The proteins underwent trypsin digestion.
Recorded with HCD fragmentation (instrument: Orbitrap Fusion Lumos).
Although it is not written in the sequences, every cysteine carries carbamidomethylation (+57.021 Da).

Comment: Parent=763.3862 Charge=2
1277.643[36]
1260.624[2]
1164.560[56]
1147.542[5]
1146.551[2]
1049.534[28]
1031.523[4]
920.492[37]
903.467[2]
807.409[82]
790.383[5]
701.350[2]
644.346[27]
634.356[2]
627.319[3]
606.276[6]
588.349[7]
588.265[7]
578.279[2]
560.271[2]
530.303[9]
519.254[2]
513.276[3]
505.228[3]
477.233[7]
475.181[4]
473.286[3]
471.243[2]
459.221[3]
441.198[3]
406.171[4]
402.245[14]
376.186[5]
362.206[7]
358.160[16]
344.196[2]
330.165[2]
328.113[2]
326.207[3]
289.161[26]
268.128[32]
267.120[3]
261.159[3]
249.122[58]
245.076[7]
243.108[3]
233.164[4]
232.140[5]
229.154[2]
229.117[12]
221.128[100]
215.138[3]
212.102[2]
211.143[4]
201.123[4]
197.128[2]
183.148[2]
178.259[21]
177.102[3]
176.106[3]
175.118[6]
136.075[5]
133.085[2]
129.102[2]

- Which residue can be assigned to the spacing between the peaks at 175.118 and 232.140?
  Measured gap 57.022 versus residue mass 57.021: a match to glycine (G).

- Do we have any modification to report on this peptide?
  No reportable modification.

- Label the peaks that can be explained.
  175.12 [y1 +R] | 232.14 [y2 +G] | 289.16 [y3 +G] | 402.25 [y4 +I] | 530.30 [y5 +Q] | 644.35 [y6 +N] | 807.41 [y7 +Y] | 920.49 [y8 +I] | 1049.53 [y9 +E] | 1164.56 [y10 +D] | 1277.64 [y11 +L] | 249.12 [b2 +TF] | 362.21 [b3 +L] | 477.23 [b4 +D] | 606.28 [b5 +E] | 513.28 [y5-NH3] | 627.32 [y6-NH3] | 790.38 [y7-NH3] | 903.47 [y8-NH3] | 1031.52 [y9-H2O] | 1146.55 [y10-H2O] | 1147.54 [y10-NH3] | 1260.62 [y11-NH3] | 344.20 [b3-H2O] | 459.22 [b4-H2O] | 588.27 [b5-H2O] | 701.35 [b6-H2O] | 221.13 [a2] | 578.28 [a5] | 201.12 [internal LD-CO] | 229.12 [internal LD] | 233.16 [internal FL-CO] | 243.11 [internal NQ] | 245.08 [internal DE] | 261.16 [internal FL] | 358.16 [internal LDE] | 376.19 [internal FLD] | 406.17 [internal YNQ] | 471.24 [internal LDEI] | 505.23 [internal FLDE] | 519.25 [internal IYNQ] | 136.08 [Imm-Y]

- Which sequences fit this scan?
  TFLDEIYNQIGGR (confident, 99%)

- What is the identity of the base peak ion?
  Identity of m/z 221.128: a2 - the first 2 residues (TF), charge 1+, minus CO.

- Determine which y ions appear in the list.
  y1, y2, y3, y4, y5, y6, y7, y8, y9, y10 and y11.